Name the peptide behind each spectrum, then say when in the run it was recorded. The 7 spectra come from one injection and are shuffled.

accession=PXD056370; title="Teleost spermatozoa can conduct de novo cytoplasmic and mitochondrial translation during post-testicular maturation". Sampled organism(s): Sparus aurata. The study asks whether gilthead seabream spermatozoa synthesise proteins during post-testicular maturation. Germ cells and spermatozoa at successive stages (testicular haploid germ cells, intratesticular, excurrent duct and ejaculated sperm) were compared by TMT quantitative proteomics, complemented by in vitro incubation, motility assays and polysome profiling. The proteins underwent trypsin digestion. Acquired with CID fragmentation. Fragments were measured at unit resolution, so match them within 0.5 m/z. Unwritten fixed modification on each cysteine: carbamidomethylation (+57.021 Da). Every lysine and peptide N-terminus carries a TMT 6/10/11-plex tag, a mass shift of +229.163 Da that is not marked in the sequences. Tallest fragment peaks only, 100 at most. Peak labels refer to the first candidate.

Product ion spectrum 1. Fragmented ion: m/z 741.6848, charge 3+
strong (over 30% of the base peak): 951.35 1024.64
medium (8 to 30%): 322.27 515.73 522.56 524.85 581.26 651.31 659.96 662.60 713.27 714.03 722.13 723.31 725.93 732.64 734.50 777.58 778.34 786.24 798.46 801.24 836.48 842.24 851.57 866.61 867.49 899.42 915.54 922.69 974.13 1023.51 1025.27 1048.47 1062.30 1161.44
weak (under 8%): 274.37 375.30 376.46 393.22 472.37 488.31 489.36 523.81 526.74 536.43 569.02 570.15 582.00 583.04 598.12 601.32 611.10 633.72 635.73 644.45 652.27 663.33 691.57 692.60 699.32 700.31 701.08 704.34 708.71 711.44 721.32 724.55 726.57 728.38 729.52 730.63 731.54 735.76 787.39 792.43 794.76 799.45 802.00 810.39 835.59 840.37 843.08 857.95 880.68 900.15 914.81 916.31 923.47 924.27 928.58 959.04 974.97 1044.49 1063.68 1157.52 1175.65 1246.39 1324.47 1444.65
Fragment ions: y2 at 322.27 | y3 at 393.22 | y5 at 651.31 | y6 at 798.46 | y7 at 899.42 | y8 at 1062.30 | y9 at 1175.65 | b8 at 1048.47 | b8^2+ at 524.85 | b9 at 1161.44 | b9^2+ at 581.26 | b11^2+ at 713.27 | b13^2+ at 851.57 | b15^2+ at 951.35 | b16^2+ at 1024.64 | b8-18^2+ at 515.73 | y5 iso1 at 652.27 | y6 iso1 at 799.45
Ranking:
1) MAGEEETAIYTFEEAFR [near certain]
Retention time: 152.2 min

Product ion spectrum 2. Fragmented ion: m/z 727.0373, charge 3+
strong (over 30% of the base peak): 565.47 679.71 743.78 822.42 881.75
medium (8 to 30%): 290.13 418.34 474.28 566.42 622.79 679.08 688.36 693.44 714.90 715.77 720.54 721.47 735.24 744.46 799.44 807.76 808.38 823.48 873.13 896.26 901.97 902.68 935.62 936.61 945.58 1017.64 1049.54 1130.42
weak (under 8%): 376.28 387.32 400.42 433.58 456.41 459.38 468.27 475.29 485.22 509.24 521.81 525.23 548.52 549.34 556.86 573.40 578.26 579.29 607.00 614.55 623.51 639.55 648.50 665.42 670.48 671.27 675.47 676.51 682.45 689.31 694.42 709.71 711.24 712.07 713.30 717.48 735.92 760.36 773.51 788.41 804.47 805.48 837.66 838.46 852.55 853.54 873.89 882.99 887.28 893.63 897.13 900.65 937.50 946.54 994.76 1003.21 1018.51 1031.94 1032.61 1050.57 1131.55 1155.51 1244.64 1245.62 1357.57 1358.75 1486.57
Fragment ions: y2 at 290.13 | y3 at 418.34 | y4 at 565.47 | y5 at 693.44 | y6 at 822.42 | y7 at 935.62 | y8 at 1049.54 | b2 at 456.41 | b5 at 773.51 | b6 at 902.68 | b7 at 1017.64 | b9 at 1244.64 | b9^2+ at 622.79 | b10^2+ at 679.71 | b11^2+ at 743.78 | b12^2+ at 808.38 | b13^2+ at 881.75 | b14^2+ at 945.58 | b15^2+ at 1003.21 | y5-18 at 675.47 | y6-18 at 804.47 | y6-17 at 805.48 | b11-18^2+ at 735.24 | y4 iso1 at 566.42 | y5 iso1 at 694.42 | y6 iso1 at 823.48 | b7 iso1 at 1018.51 | y8 iso1 at 1050.57 | b9 iso1 at 1245.62
Ranking:
1) LLTDTEDLNLEQFQDR [near certain]
Retention time: 125.9 min

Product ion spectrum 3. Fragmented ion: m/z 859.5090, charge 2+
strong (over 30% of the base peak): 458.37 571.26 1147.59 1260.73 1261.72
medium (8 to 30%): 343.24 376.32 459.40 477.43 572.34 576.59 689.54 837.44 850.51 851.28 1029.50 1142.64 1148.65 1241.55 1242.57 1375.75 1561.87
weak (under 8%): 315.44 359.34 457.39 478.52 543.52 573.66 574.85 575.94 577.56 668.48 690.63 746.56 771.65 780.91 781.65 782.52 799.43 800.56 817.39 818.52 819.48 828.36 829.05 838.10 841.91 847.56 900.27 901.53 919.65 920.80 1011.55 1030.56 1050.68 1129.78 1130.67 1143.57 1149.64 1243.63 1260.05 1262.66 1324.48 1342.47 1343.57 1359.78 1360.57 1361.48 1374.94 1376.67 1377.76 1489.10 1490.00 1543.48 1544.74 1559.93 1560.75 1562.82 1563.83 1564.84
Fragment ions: y1 at 376.32 | y2 at 477.43 | y3 at 576.59 | y4 at 689.54 | y5 at 818.52 | y6 at 919.65 | y7 at 1050.68 | y8 at 1147.59 | y9 at 1260.73 | y10 at 1375.75 | b1 at 343.24 | b2 at 458.37 | b3 at 571.26 | b5 at 799.43 | b7 at 1029.50 | b8 at 1142.64 | b9 at 1241.55 | a1 at 315.44 | a3 at 543.52 | precursor-18^2+ at 850.51 | b2 iso1 at 459.40 | y2 iso1 at 478.52 | b3 iso1 at 572.34 | y3 iso1 at 577.56 | y4 iso1 at 690.63 | y5 iso1 at 819.48 | y6 iso1 at 920.80 | b7 iso1 at 1030.56 | b8 iso1 at 1143.57 | y8 iso1 at 1148.65 | b9 iso1 at 1242.57 | y9 iso1 at 1261.72 | y10 iso1 at 1376.67
Ranking:
1) LDLPMTEIVTK [near certain]
Retention time: 126.3 min

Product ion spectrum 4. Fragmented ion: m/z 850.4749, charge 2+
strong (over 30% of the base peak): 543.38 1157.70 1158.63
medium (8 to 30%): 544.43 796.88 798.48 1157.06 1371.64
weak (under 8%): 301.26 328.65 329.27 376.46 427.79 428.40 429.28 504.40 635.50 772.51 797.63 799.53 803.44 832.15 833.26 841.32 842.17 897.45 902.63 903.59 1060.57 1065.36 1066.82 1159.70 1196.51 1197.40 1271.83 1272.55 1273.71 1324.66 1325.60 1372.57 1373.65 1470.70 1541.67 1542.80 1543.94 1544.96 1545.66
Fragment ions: y1 at 376.46 | y2 at 504.40 | y3 at 635.50 | y4 at 798.48 | y5 at 897.45 | y7 at 1157.70 | y8 at 1272.55 | y9 at 1371.64 | b1 at 329.27 | b2 at 428.40 | b3 at 543.38 | b6 at 902.63 | b8 at 1196.51 | b9 at 1324.66 | b2 iso1 at 429.28 | b3 iso1 at 544.43 | y4 iso1 at 799.53 | b6 iso1 at 903.59 | y7 iso1 at 1158.63 | b8 iso1 at 1197.40 | y8 iso1 at 1273.71 | b9 iso1 at 1325.60 | y9 iso1 at 1372.57
Ranking:
1) VVDPYVYMQK [near certain]
Retention time: 112.3 min

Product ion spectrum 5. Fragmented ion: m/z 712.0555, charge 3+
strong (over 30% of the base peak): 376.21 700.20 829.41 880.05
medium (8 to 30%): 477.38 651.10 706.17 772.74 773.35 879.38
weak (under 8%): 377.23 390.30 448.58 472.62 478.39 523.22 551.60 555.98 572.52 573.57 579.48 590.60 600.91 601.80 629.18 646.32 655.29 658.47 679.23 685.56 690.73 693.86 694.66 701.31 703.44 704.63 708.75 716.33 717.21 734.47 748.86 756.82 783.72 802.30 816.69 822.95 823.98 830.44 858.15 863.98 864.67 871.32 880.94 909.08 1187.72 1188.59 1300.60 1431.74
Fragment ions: y1 at 376.21 | y2 at 477.38 | y3 at 590.60 | y4 at 703.44 | b9 at 1300.60 | b9^2+ at 651.10 | b10^2+ at 716.33 | b11^2+ at 772.74 | b12^2+ at 829.41 | b13^2+ at 880.05 | y3-18 at 572.52 | y4-18 at 685.56 | precursor-18^3+ at 706.17 | y1 iso1 at 377.23 | y2 iso1 at 478.39 | y3-18 iso1 at 573.57 | y4 iso1 at 704.63
Ranking:
1) DWDALNENIMLLTK [near certain]
Retention time: 145.3 min

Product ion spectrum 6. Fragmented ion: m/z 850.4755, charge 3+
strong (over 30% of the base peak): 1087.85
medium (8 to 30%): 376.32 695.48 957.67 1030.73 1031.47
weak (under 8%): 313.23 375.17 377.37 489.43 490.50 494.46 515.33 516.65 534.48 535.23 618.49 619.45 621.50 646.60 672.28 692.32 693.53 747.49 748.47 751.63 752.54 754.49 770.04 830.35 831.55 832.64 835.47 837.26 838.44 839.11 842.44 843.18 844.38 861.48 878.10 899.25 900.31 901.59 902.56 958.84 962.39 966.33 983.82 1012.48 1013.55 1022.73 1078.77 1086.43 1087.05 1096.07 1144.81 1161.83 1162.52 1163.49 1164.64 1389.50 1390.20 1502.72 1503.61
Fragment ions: y1 at 376.32 | y2 at 489.43 | y3 at 618.49 | b4 at 748.47 | b5 at 861.48 | b10^2+ at 695.48 | b17^2+ at 1087.85 | y5-17 at 831.55 | b15-18^2+ at 957.67 | y16-18^2+ or y7-17 at 1030.73 | b16^2+ or b7-18 at 1031.47 | y1 iso1 at 377.37 | y2 iso1 at 490.50 | y3 iso1 at 619.45 | y5-17 iso1 at 832.64
Ranking:
1) NQEFLTSINLLQATEELK [near certain]
Retention time: 149.2 min

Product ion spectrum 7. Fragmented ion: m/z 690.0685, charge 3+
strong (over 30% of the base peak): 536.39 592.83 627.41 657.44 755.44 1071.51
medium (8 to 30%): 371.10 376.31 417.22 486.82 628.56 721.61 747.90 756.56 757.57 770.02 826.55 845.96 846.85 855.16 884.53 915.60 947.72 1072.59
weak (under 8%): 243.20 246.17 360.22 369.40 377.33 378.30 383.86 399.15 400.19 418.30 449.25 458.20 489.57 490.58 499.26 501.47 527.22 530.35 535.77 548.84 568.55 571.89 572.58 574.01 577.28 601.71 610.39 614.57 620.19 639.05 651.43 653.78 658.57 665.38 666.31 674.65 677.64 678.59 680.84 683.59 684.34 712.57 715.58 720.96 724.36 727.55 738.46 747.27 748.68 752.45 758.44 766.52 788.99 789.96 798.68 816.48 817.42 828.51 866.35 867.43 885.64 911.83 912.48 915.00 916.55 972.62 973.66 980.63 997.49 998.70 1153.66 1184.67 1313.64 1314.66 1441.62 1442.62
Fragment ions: y2 at 246.17 | y3 at 360.22 | y4 at 417.22 | y6 at 627.41 | y7 at 755.44 | y7^2+ at 378.30 | y8 at 884.53 | y9 at 997.49 | y9^2+ at 499.26 | y10^2+ at 548.84 | y11 at 1153.66 | y11^2+ at 577.28 | y13^2+ at 677.64 | b3 at 501.47 | b4 at 614.57 | b5 at 715.58 | b6 at 816.48 | b7 at 915.60 | b8 at 972.62 | b8^2+ at 486.82 | b9 at 1071.51 | b9^2+ at 536.39 | b10 at 1184.67 | b10^2+ at 592.83 | b11^2+ at 657.44 | b12^2+ at 721.61 | b13^2+ at 770.02 | b14^2+ at 826.55 | b15^2+ at 855.16 | b17^2+ at 947.72 | y6-17 at 610.39 | y7-17 at 738.46 | b15-18^2+ at 845.96 | y4 iso1 at 418.30 | y6 iso1 at 628.56 | y7 iso1 at 756.56 | b6 iso1 at 817.42 | y8 iso1 at 885.64 | b7 iso1 at 916.55 | b8 iso1 at 973.66 | b9 iso1 at 1072.59
Ranking:
1) SAILTTVGVLEQPLGNAR [near certain]
Retention time: 130.7 min